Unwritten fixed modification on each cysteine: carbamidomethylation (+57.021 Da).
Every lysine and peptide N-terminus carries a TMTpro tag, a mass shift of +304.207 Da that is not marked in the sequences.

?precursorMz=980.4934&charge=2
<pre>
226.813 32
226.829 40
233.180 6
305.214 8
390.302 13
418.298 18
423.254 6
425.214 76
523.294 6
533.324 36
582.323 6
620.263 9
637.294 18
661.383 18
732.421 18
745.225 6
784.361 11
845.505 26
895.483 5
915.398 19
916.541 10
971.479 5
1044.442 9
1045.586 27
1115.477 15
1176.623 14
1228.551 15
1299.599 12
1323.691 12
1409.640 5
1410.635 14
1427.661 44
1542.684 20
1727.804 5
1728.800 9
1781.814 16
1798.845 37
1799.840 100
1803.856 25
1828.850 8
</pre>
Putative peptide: LDQALAEMFPDYSR
Posterior probability: 0.99
Not ruled out: none close
Mods: only the fixed ones | Calculated mass: 1958.9733 Da | Error: -0.5 ppm | Intensity explained: 59% | Bond coverage: 10 of 13 | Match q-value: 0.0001 | Precursor neutral mass: 1958.972 Da | Order not fixed by the main ion series: P10-D11, Y12-R14
Fragment ions:
whole tag: 305.214
a1: 390.302
b1: 418.298
y3: 425.214
b2: 533.324
y5-NH3: 620.263
y5: 637.294
b3: 661.383
b4: 732.421
y6: 784.361
b5: 845.505
y7: 915.398
b6: 916.541
precursor-H2O^2: 971.479
y8: 1044.442
b7: 1045.586
y9: 1115.477
b8: 1176.623
y11: 1299.599
b9: 1323.691
y12-H2O: 1409.640
y12-NH3: 1410.635
y12: 1427.661
y13: 1542.684

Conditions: The protease used was trypsin. MS/MS acquired on Orbitrap Fusion Lumos.